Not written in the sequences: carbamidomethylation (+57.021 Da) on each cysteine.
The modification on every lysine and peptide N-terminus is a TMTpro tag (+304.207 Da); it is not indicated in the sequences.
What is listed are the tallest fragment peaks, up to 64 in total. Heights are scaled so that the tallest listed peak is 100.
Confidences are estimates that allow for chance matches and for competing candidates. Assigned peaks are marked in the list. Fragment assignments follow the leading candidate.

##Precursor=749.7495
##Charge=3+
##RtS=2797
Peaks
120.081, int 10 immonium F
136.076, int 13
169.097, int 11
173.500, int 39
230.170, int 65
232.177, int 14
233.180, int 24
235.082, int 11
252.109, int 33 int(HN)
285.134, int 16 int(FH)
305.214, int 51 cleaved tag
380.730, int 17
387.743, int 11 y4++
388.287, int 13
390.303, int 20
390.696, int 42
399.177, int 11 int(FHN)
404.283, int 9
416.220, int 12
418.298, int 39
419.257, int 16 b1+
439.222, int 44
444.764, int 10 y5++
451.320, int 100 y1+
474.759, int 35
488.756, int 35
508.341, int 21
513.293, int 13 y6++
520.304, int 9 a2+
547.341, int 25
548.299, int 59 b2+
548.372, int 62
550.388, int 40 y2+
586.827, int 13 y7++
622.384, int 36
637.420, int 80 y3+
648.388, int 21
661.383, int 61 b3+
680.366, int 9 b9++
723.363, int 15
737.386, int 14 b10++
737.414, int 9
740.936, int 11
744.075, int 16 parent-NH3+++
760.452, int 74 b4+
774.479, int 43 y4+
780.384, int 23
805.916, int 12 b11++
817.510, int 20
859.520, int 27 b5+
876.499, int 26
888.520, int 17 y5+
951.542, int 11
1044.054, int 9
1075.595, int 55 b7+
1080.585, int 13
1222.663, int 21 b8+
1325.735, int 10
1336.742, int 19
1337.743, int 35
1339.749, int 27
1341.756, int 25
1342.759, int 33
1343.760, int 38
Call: NEIVVTDFHNHSVK (prob. 0.99)
Modifications: only the fixed ones | Formula: C88[13C]14H161N23[15N]4O29 | Monoisotopic mass: 2246.2305 Da | Matched intensity: 47% | Backbone bonds with an ion: 12 of 13 | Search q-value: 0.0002 | Species: Rattus norvegicus | Order not fixed by the main ion series: T6-D7

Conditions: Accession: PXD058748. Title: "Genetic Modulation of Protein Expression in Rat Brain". The sample material stems from Rattus norvegicus. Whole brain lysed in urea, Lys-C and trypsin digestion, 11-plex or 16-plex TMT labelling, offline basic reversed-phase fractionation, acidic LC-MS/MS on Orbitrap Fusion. Sample details: material: whole brain. Proteins were subjected to digestion with trypsin. Run on Orbitrap Fusion, fragmented with HCD.